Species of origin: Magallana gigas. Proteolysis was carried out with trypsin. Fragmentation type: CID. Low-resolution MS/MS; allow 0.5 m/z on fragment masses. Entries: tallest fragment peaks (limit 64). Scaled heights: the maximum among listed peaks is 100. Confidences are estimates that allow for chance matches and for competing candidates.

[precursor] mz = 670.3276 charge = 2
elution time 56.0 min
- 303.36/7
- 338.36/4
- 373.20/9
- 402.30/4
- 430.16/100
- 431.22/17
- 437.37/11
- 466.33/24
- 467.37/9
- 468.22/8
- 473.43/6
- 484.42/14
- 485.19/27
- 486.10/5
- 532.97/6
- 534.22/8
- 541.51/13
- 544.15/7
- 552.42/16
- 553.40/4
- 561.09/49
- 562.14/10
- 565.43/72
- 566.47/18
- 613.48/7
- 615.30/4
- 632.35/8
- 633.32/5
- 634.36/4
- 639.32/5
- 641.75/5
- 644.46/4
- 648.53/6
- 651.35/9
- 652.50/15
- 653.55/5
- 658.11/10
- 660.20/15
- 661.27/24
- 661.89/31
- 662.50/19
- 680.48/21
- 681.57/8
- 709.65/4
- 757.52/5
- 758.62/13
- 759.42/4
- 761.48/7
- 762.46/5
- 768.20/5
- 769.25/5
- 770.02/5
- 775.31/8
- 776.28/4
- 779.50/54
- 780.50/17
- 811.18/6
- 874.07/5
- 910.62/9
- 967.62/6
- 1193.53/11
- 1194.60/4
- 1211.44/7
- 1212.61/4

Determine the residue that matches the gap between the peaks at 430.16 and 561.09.
The residue mass of methionine (M) is 131.04, which matches the gap of 130.93.

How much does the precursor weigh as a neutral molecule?
1338.641 Da, obtained as 2 × (m/z − 1.00728).

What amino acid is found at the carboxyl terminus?
Lysine (K).

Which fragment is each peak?
mz,ion
303.36,y2+ +RK
466.33,y3+ +Y
565.43,y4+ +V
680.48,y5+ +D
779.50,y6+ +V
910.62,y7+ +M
967.62,y8+ +G
484.42,y8++
541.51,y9++ +N
373.20,b3+ +[Gln->pyro-Glu]-QFN
430.16,b4+ +G
561.09,b5+ +M
660.20,b6+ +V
775.31,b7+ +D
1193.53,b10+ +VYR
761.48,y6-H2O+
544.15,b5-NH3+
402.30,a4+
632.35,a6+
661.27,p-H2O++
431.22,b4+ iso1
467.37,y3+ iso1
562.14,b5+ iso1
566.47,y4+ iso1
681.57,y5+ iso1
776.28,b7+ iso1
780.50,y6+ iso1
1194.60,b10+ iso1

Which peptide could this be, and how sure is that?
[Gln->pyro-Glu]-QFNGMVDVYRK
Match confidence: 0.99
Other contenders: none